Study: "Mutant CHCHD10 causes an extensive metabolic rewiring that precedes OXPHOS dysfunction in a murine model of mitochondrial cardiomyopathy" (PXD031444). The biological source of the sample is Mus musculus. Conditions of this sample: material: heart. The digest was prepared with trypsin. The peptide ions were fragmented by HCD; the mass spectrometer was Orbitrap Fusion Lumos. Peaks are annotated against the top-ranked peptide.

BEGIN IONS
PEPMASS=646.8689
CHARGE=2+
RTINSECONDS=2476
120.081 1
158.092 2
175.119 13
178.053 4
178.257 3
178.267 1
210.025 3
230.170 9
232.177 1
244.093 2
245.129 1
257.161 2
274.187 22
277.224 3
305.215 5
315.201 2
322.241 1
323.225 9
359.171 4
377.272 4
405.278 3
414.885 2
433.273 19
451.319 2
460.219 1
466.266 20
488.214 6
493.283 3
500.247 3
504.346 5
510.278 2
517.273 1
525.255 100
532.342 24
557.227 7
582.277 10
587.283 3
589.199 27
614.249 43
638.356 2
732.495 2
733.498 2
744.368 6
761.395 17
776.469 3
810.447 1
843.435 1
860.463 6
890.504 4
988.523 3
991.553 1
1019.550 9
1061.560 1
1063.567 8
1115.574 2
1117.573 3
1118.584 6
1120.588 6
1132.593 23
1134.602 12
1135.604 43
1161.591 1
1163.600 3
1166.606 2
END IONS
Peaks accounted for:
y1	175.119
y2	274.187
y4	517.273
y6	761.395
y7	860.463
b1	433.273
b2	532.342
b4	776.469
b5	890.504
b6	1019.550
y1-NH3	158.092
y2-NH3	257.161
y4-NH3	500.247
y6-NH3	744.368
y7-NH3	843.435
a1	405.278
a2	504.346
a6	991.553
prec-NH3²⁺	638.356
PFN internal	359.171
PFNE internal	488.214
PFNEV internal	587.283
imm. F	120.081
cleaved tag	305.215
Match: [+304.2071]-QVPFNEVR
ID confidence: 99%
Alternative assignments: none
Modified residues: a TMTpro tag on the N-terminus
Chemical formula: C52[13C]7H94N14[15N]2O16
Monoisotopic mass: 1291.7209 Da
Matched intensity: 30%
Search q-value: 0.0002
Protein match: RNA-binding protein FXR1 (Fxr1, Q61584)
Position in protein: 41-48
Precursor neutral mass: 1291.723 Da
Order not shown by the fragments: P3-F4